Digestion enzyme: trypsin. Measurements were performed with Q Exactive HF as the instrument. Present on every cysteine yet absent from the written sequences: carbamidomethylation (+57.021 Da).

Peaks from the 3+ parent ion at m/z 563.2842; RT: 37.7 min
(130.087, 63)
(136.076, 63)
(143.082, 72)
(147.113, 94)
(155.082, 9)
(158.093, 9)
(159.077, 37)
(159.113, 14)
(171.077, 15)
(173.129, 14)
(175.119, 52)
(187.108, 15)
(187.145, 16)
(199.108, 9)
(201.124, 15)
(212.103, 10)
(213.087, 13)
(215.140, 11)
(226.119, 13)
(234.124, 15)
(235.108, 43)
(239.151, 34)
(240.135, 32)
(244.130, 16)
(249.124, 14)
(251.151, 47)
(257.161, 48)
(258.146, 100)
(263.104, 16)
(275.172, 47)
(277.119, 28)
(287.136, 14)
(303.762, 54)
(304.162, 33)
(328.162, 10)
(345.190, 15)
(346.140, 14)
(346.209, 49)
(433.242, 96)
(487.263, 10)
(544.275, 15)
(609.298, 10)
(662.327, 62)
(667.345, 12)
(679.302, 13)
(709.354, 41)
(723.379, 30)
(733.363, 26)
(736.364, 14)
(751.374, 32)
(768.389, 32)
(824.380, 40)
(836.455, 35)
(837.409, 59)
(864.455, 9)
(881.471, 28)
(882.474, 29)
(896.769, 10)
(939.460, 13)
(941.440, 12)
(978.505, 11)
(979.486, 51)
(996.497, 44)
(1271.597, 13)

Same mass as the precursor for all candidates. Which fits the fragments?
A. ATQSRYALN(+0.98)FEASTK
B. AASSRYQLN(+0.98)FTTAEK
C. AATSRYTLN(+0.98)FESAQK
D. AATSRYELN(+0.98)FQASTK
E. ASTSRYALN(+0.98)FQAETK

(C)
Per candidate, the matched b and y ions number 2 for A, 2 for B, 12 for C, 4 for D and 3 for E.

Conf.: 99%
Assignments:
258.146  y2-NH3
433.242  y4
147.113  y1
143.082  b2
136.076  Imm-Y
130.087  y1-NH3
979.486  b9
346.209  y3
257.161  y2-H2O
275.172  y2
235.108  internal N(+0.98)F-CO
709.354  y6
824.380  y7
159.077  internal SA
751.374  b7
723.379  a7
277.119  internal FE
733.363  b7-H2O
244.130  b3
187.145  internal TL-CO
263.104  internal N(+0.98)F
544.275  y5-H2O
345.190  internal TSR
287.136  internal SAQ
249.124  internal FE-CO
226.119  b3-H2O
215.140  internal TL
487.263  b5
864.455  b8